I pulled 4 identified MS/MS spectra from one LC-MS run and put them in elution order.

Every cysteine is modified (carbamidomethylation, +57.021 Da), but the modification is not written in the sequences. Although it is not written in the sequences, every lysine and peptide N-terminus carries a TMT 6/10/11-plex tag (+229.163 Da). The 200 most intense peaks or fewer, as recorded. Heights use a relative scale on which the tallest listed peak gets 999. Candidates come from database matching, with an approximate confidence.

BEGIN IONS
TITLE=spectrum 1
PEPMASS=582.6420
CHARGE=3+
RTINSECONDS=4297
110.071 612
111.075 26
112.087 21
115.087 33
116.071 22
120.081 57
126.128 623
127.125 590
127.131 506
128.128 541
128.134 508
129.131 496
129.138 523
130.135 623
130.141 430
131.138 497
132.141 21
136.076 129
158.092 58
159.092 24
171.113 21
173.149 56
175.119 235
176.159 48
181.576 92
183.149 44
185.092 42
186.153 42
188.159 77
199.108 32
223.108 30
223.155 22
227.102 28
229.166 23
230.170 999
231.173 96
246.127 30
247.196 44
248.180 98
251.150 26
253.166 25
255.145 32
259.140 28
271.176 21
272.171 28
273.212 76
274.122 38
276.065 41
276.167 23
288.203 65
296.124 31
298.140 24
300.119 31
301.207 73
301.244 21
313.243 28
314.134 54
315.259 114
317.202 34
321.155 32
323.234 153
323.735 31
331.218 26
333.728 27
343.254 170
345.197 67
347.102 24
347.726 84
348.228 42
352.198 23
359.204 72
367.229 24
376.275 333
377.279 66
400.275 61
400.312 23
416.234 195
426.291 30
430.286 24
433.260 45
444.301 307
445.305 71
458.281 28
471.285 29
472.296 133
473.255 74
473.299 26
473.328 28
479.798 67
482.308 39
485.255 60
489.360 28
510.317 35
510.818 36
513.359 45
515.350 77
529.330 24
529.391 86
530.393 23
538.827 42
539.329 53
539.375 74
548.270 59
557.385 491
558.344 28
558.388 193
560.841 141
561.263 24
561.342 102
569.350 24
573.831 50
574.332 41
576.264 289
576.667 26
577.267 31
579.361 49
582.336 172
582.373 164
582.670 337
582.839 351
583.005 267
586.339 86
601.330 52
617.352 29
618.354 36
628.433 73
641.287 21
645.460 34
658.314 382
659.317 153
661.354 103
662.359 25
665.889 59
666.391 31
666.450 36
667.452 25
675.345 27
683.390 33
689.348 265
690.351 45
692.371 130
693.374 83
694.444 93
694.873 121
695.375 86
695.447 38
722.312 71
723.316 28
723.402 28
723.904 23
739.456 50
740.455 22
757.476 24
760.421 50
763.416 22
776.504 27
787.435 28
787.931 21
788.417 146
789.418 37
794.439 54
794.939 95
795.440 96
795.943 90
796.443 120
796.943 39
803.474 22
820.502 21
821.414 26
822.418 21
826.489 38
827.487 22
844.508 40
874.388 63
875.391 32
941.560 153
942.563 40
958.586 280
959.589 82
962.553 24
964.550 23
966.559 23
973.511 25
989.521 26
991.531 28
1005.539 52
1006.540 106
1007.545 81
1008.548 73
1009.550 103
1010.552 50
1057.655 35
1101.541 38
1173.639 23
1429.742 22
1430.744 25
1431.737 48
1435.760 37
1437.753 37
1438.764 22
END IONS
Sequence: ITLHITDPSDM[Oxidation]TR at M+1 (secure)
Formula: C71[13C]4H126N19[15N]O25S; Cleavages seen: 7 of 12; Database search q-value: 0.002; Protein: Zinc finger protein ZPR1 (Zpr1, Q62384); Location: 311-323; Protein's organism: Mus musculus
Labelled peaks: imm. H = 110.071 | imm. H iso1 = 111.075 | imm. R-NH3 = 112.087 | reporter = 126.128 | reporter = 127.125 | reporter = 127.131 | reporter = 128.128 | reporter = 128.134 | reporter = 129.131 | reporter = 129.138 | reporter = 130.135 | reporter = 130.141 | reporter = 131.138 | reporter iso1 = 132.141 | y1-NH3 = 158.092 | y1 = 175.119 | cleaved tag = 230.170 | cleaved tag iso1 = 231.173 | y2-NH3 = 259.140 | y2 = 276.167 | internal TDP-H2O = 296.124 | internal DPS = 300.119 | internal TDP = 314.134 | a1 = 315.259 | b1 = 343.254 | b4^2 = 347.726 | b4^2 iso1 = 348.228 | internal TLH = 352.198 | y3-CH4SO = 359.204 | b2-H2O = 426.291 | b2 = 444.301 | b2 iso1 = 445.305 | a3 = 529.391 | a3 iso1 = 530.393 | b3-H2O = 539.375 | b3 = 557.385 | b3 iso1 = 558.388 | y5-CH4SO = 561.263 | y6-CH4SO = 658.314 | y6-CH4SO iso1 = 659.317 | a4 = 666.450 | a4 iso1 = 667.452 | b4 = 694.444 | b4 iso1 = 695.447 | y6 = 722.312 | y6 iso1 = 723.316 | y8-CH4SO = 874.388 | y8-CH4SO iso1 = 875.391

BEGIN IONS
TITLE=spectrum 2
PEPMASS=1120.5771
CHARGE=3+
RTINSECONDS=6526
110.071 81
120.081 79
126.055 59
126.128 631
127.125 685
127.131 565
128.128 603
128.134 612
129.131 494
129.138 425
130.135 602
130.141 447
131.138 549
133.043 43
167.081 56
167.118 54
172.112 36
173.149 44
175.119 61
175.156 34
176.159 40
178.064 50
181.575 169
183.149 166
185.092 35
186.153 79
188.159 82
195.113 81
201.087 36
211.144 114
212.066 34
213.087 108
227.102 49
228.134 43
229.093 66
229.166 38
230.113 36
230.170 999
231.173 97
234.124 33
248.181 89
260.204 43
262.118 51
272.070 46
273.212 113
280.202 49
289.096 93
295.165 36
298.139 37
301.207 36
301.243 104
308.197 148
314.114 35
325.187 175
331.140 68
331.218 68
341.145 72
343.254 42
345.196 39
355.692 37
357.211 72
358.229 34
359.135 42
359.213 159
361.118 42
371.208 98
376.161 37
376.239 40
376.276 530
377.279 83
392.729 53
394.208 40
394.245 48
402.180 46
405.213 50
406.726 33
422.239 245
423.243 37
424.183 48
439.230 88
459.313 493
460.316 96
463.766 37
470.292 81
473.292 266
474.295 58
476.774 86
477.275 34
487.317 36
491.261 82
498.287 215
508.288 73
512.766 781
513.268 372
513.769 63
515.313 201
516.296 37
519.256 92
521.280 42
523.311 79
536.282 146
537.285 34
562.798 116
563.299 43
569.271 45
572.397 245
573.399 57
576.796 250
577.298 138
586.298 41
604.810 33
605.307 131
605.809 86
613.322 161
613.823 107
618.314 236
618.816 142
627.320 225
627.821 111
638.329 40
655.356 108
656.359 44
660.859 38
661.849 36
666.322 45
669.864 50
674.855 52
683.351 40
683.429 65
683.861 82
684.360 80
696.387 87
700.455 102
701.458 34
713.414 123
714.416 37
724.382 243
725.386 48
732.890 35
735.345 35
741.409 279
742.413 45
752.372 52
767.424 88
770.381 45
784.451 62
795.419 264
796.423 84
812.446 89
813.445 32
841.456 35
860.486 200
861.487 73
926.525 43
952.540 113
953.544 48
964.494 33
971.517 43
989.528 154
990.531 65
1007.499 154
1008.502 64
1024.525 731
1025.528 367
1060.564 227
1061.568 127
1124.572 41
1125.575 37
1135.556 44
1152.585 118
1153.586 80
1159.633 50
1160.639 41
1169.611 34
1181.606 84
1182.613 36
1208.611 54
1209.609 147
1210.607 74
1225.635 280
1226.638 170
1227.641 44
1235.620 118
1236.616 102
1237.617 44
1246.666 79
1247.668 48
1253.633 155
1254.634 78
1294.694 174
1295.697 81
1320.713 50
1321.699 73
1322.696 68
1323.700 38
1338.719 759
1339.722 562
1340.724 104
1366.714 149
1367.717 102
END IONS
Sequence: ERPEAPDQTLPPLNNFSVAECQLM[Oxidation]K at M+1 (probable)
Formula: C140[13C]8H238N36[15N]2O46S2; Cleavages seen: 11 of 24; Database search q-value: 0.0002; Protein: RAC-beta serine/threonine-protein kinase (Akt2, Q60823); Location: 40-64; Protein's organism: Mus musculus
Labelled peaks: imm. F = 120.081 | reporter = 126.128 | reporter = 127.125 | reporter = 127.131 | reporter = 128.128 | reporter = 128.134 | reporter = 129.131 | reporter = 129.138 | reporter = 130.135 | reporter = 130.141 | reporter = 131.138 | imm. C(cam) = 133.043 | cleaved tag = 230.170 | cleaved tag iso1 = 231.173 | internal PEA = 298.139 | internal LPP = 308.197 | internal PLN = 325.187 | a1 = 331.218 | internal PDQ = 341.145 | b1 = 359.213 | internal AEC = 361.118 | b4^2 = 371.208 | internal NNF = 376.161 | y1 = 376.276 | y1 iso1 = 377.279 | internal CQL = 402.180 | internal FSVA = 405.213 | b5^2 = 406.726 | internal PPLN = 422.239 | internal PPLN iso1 = 423.243 | internal PLNN = 439.230 | y2-CH4SO = 459.313 | y2-CH4SO iso1 = 460.316 | a2 = 487.317 | b2-NH3 = 498.287 | b7^2 = 512.766 | b7^2 iso1 = 513.268 | b7^2 iso2 = 513.769 | b2 = 515.313 | y2 = 523.311 | internal PPLNN = 536.282 | internal PPLNN iso1 = 537.285 | y3-CH4SO = 572.397 | y3-CH4SO iso1 = 573.399 | b8^2 = 576.796 | b8^2 iso1 = 577.298 | internal PLNNF = 586.298 | b9-H2O^2 = 618.314 | b9-H2O^2 iso1 = 618.816 | b9^2 = 627.320 | b9^2 iso1 = 627.821 | b10-H2O^2 = 674.855 | internal PPLNNF = 683.351 | b10^2 = 683.861 | b10^2 iso1 = 684.360 | y4-CH4SO = 700.455 | y4-CH4SO iso1 = 701.458 | a4 = 713.414 | a4 iso1 = 714.416 | b4-NH3 = 724.382 | b4-NH3 iso1 = 725.386 | b4 = 741.409 | b4 iso1 = 742.413 | a5 = 784.451 | b5-NH3 = 795.419 | b5-NH3 iso1 = 796.423 | b5 = 812.446 | b5 iso1 = 813.445 | y5-CH4SO = 860.486 | y5-CH4SO iso1 = 861.487 | y6-CH4SO = 989.528 | y6-CH4SO iso1 = 990.531 | b7-NH3 = 1007.499 | b7-NH3 iso1 = 1008.502 | b7 = 1024.525 | b7 iso1 = 1025.528 | y7-CH4SO = 1060.564 | y7-CH4SO iso1 = 1061.568 | y7 = 1124.572 | y7 iso1 = 1125.575 | b8-NH3 = 1135.556 | b8 = 1152.585 | b8 iso1 = 1153.586 | y8-CH4SO = 1159.633 | y8-CH4SO iso1 = 1160.639 | b20-NH3^2 = 1209.609 | a9 = 1225.635 | a9 iso1 = 1226.638 | a9 iso2 = 1227.641 | b9-H2O = 1235.620 | b9-H2O iso1 = 1236.616 | b9-H2O iso2 = 1237.617 | y9-CH4SO = 1246.666 | y9-CH4SO iso1 = 1247.668 | b9 = 1253.633 | b9 iso1 = 1254.634 | a10 = 1338.719 | a10 iso1 = 1339.722 | a10 iso2 = 1340.724 | b10 = 1366.714 | b10 iso1 = 1367.717

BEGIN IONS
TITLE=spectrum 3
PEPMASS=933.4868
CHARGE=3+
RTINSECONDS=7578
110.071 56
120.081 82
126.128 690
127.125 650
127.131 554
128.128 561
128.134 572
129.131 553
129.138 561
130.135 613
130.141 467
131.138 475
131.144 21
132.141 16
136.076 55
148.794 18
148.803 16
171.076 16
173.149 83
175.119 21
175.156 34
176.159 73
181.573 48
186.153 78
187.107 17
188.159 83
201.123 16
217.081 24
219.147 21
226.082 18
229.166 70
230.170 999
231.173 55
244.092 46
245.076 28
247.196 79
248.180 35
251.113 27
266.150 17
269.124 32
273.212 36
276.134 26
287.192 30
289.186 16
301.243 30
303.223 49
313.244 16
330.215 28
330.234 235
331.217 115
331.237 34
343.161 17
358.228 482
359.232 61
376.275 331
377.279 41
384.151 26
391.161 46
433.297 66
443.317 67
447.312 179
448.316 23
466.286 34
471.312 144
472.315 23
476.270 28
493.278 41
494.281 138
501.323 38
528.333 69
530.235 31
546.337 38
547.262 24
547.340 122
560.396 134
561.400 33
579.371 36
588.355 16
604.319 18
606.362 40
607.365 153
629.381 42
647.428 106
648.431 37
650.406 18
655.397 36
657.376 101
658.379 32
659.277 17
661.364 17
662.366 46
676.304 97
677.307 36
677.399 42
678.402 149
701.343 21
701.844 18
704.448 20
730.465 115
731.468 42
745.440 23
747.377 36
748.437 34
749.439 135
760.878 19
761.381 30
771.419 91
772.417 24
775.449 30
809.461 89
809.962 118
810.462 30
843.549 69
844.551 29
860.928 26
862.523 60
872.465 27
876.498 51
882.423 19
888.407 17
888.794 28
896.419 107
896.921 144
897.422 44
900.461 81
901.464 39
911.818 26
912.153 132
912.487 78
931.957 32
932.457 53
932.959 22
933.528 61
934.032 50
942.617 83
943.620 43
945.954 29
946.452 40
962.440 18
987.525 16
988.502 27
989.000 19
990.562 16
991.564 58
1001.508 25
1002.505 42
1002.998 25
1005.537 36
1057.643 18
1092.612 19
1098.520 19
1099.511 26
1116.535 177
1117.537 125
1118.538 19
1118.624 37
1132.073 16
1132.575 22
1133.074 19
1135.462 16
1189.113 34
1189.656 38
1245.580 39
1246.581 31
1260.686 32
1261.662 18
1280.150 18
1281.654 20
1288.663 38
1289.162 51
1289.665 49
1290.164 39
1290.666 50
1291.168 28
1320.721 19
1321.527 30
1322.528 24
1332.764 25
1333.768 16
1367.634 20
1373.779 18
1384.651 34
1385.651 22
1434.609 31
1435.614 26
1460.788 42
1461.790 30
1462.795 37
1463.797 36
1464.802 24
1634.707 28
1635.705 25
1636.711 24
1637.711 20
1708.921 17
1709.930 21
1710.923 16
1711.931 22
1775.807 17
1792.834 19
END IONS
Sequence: QIGENETDERFQDVLM[Oxidation]SLAK at M+1 (secure)
Formula: C114[13C]8H199N29[15N]2O41S; Cleavages seen: 17 of 19; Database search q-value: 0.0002; Protein: Talin-2 (Tln2, Q71LX4); Location: 658-677; Protein's organism: Mus musculus
Labelled peaks: imm. F = 120.081 | reporter = 126.128 | reporter = 127.125 | reporter = 127.131 | reporter = 128.128 | reporter = 128.134 | reporter = 129.131 | reporter = 129.138 | reporter = 130.135 | reporter = 130.141 | reporter = 131.138 | reporter = 131.144 | reporter iso1 = 132.141 | cleaved tag = 230.170 | cleaved tag iso1 = 231.173 | a1 = 330.234 | a1 iso1 = 331.237 | internal QDV = 343.161 | b1 = 358.228 | b1 iso1 = 359.232 | y1 = 376.275 | y1 iso1 = 377.279 | internal FQD = 391.161 | a2 = 443.317 | y2 = 447.312 | y2 iso1 = 448.316 | b2 = 471.312 | b2 iso1 = 472.315 | b3 = 528.333 | internal RFQD = 547.262 | y3 = 560.396 | y3 iso1 = 561.400 | a4 = 629.381 | y4 = 647.428 | y4 iso1 = 648.431 | b4 = 657.376 | b4 iso1 = 658.379 | b10^2 = 701.343 | b10^2 iso1 = 701.844 | y5-CH4SO = 730.465 | y5-CH4SO iso1 = 731.468 | b5 = 771.419 | b5 iso1 = 772.417 | y6-CH4SO = 843.549 | y6-CH4SO iso1 = 844.551 | a6 = 872.465 | b13^2 = 896.419 | b13^2 iso1 = 896.921 | b13^2 iso2 = 897.422 | b6 = 900.461 | b6 iso1 = 901.464 | p-CH4SO^3 = 911.818 | p-CH4SO^3 iso1 = 912.153 | p-CH4SO^3 iso2 = 912.487 | y7-CH4SO = 942.617 | y7-CH4SO iso1 = 943.620 | b14^2 = 945.954 | b14^2 iso1 = 946.452 | b7 = 1001.508 | b15^2 = 1002.505 | b15^2 iso1 = 1002.998 | y8-CH4SO = 1057.643 | b8-H2O = 1098.520 | b8-NH3 = 1099.511 | b8 = 1116.535 | b8 iso1 = 1117.537 | b8 iso2 = 1118.538 | b9 = 1245.580 | b9 iso1 = 1246.581 | y10-CH4SO = 1332.764 | y10-CH4SO iso1 = 1333.768 | b10-NH3 = 1384.651 | b10-NH3 iso1 = 1385.651

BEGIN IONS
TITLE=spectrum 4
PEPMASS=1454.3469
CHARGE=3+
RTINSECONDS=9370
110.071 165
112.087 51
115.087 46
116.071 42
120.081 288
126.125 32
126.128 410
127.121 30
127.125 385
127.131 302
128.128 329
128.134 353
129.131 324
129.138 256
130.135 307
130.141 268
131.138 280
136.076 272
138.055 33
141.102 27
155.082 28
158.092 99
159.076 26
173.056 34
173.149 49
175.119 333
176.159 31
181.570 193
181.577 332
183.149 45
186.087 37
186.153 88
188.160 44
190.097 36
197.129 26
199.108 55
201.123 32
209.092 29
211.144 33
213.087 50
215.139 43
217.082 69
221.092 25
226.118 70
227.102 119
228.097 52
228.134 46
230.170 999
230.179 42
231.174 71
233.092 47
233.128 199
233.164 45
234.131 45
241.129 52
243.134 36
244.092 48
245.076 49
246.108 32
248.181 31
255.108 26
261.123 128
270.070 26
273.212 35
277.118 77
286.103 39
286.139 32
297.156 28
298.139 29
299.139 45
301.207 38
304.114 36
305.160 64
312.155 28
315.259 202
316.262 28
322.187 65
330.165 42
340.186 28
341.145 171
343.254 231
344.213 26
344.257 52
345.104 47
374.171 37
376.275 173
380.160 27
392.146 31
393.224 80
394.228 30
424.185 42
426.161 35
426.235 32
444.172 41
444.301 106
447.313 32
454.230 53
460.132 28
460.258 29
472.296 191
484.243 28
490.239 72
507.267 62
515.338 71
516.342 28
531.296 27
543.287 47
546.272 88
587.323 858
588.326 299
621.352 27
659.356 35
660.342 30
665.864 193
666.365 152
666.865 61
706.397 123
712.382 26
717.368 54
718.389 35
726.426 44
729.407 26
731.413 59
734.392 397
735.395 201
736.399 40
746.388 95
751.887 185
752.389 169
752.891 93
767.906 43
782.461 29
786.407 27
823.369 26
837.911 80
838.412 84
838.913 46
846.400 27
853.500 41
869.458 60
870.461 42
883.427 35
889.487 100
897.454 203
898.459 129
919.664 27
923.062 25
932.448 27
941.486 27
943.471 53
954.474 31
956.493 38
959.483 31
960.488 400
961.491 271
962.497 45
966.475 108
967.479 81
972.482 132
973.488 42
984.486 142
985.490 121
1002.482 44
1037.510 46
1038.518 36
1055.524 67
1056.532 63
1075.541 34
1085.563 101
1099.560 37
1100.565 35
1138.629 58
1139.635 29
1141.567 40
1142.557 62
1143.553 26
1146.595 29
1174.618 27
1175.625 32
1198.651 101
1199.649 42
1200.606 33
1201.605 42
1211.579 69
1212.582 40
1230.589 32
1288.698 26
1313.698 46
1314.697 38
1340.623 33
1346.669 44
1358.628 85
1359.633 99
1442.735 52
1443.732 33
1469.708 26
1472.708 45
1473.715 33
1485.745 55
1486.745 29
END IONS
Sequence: LEDFYSASSELFEPYYGEGGVDGDGDITRPENINAFR at M+2 (probable)
Formula: C191[13C]4H281N46[15N]O67; Cleavages seen: 17 of 36; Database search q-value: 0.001; Protein: Cap-specific mRNA (nucleoside-2'-O-)-methyltransferase 1 (Cmtr1, Q9DBC3); Location: 309-345; Protein's organism: Mus musculus
Labelled peaks: imm. R-NH3 = 112.087 | imm. F = 120.081 | reporter = 126.125 | reporter = 126.128 | reporter = 127.121 | reporter = 127.125 | reporter = 127.131 | reporter = 128.128 | reporter = 128.134 | reporter = 129.131 | reporter = 129.138 | reporter = 130.135 | reporter = 130.141 | reporter = 131.138 | imm. Y = 136.076 | y1-NH3 = 158.092 | internal SA = 159.076 | internal DG = 173.056 | y1 = 175.119 | internal NA = 186.087 | internal IT-H2O = 197.129 | internal EP-CO = 199.108 | internal EP-H2O = 209.092 | internal IT = 215.139 | internal SE = 217.082 | internal YG = 221.092 | internal EP = 227.102 | internal SAS-H2O = 228.097 | internal NI = 228.134 | cleaved tag = 230.170 | cleaved tag iso1 = 231.174 | internal PY-CO = 233.128 | internal PY-CO iso1 = 234.131 | internal EL = 243.134 | internal EN = 244.092 | internal ED = 245.076 | internal SAS = 246.108 | internal PY = 261.123 | internal FE = 277.118 | internal SSE-H2O = 286.103 | internal GDI = 286.139 | internal SSE = 304.114 | y2-NH3 = 305.160 | internal SEL-H2O = 312.155 | a1 = 315.259 | a1 iso1 = 316.262 | y2 = 322.187 | internal SEL = 330.165 | internal PEN = 341.145 | b1 = 343.254 | b1 iso1 = 344.257 | internal DGDG = 345.104 | internal FEP = 374.171 | internal EDF = 392.146 | y3 = 393.224 | y3 iso1 = 394.228 | internal PYY = 424.185 | a2 = 444.301 | internal PENI = 454.230 | b2 = 472.296 | y4-NH3 = 490.239 | y4 = 507.267 | b3 = 587.323 | b3 iso1 = 588.326 | y11^2 = 665.864 | y11^2 iso1 = 666.365 | y11^2 iso2 = 666.865 | a4 = 706.397 | y6-NH3 = 717.368 | b4 = 734.392 | b4 iso1 = 735.395 | b4 iso2 = 736.399 | y13^2 = 751.887 | y13^2 iso1 = 752.389 | y13^2 iso2 = 752.891 | y15^2 = 837.911 | y15^2 iso1 = 838.412 | y15^2 iso2 = 838.913 | a5 = 869.458 | a5 iso1 = 870.461 | b5 = 897.454 | b5 iso1 = 898.459 | y8-NH3 = 943.471 | a6 = 956.493 | y8 = 960.488 | y8 iso1 = 961.491 | y8 iso2 = 962.497 | b6-H2O = 966.475 | b6-H2O iso1 = 967.479 | b6 = 984.486 | b6 iso1 = 985.490 | b7-H2O = 1037.510 | b7-H2O iso1 = 1038.518 | b7 = 1055.524 | b7 iso1 = 1056.532 | y9-NH3 = 1099.560 | y9-NH3 iso1 = 1100.565 | b8 = 1142.557 | b8 iso1 = 1143.553 | y10-NH3 = 1200.606 | y10-NH3 iso1 = 1201.605 | b9-H2O = 1211.579 | b9-H2O iso1 = 1212.582 | y11-NH3 = 1313.698 | y11-NH3 iso1 = 1314.697 | b10-H2O = 1340.623 | b10 = 1358.628 | b10 iso1 = 1359.633 | y13-NH3 = 1485.745 | y13-NH3 iso1 = 1486.745

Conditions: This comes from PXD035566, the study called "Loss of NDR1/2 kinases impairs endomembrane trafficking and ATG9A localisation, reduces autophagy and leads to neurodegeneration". Organism: Mus musculus. Hippocampus lysis, trypsin digestion, TMT 10-plex labelling, pooling, C18 cleanup, sequential TiO2/Fe-NTA phosphoenrichment (flow-through for total proteome), high-pH reversed-phase fractionation; DDA on Orbitrap Eclipse with HCD MS2 or SPS MS3. The sample: strain: C57BL/6J background; material: hippocampus; time: postnatal day 20; extract: total proteome (phospho-enrichment flow-through), high-pH reversed-phase fraction; tmt mix: 5 control and 5 Ndr1/2 double knockout hippocampi; fraction: high-pH fraction 4. The digest was prepared with trypsin. Note that the data were acquired on Orbitrap Eclipse with HCD fragmentation.